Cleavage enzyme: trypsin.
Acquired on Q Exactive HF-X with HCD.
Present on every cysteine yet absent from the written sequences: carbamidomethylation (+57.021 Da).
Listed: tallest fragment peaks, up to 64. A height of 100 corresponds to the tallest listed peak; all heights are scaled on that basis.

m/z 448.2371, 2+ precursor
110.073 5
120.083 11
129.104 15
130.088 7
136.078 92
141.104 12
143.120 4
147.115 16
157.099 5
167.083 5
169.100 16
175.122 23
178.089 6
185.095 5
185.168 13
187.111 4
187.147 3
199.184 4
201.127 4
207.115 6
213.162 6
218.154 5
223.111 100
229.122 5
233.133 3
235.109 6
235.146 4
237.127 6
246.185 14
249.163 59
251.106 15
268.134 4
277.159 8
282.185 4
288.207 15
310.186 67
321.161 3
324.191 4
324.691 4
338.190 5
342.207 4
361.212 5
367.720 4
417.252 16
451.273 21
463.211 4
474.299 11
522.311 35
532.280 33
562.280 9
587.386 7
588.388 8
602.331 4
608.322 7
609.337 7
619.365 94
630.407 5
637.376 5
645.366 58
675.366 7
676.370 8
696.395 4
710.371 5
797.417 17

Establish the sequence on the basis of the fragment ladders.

For the precursor at m/z 448.2371 in charge state 2+, the neutral mass is 894.460 Da.

Here is the y series, read from the C-terminus and starting from water plus a proton (19.018):
y1 175.122: +156.104 = R
y2 288.207: +113.085 = L/I
y3 417.252: +129.045 = E
y4 532.280: +115.028 = D
y5 645.366: +113.086 = L/I
Last y -> MH+ (whole peptide): 250.10 = a gap consistent with S + Y

These singly charged ions give only part of the sequence: (250.10 Da)LDELR. L = Leu or Ile.

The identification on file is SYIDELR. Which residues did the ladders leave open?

SY accounts for the 250.10 gap (calc. 250.095).
Peptide mass: 894.445 Da (calculated).

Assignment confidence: 98%
Fragment ions: [(223.111, "a2"), (136.078, "Imm-Y"), (645.366, "y5"), (532.280, "y4"), (175.122, "y1"), (417.252, "y3"), (251.106, "b2"), (288.207, "y2")]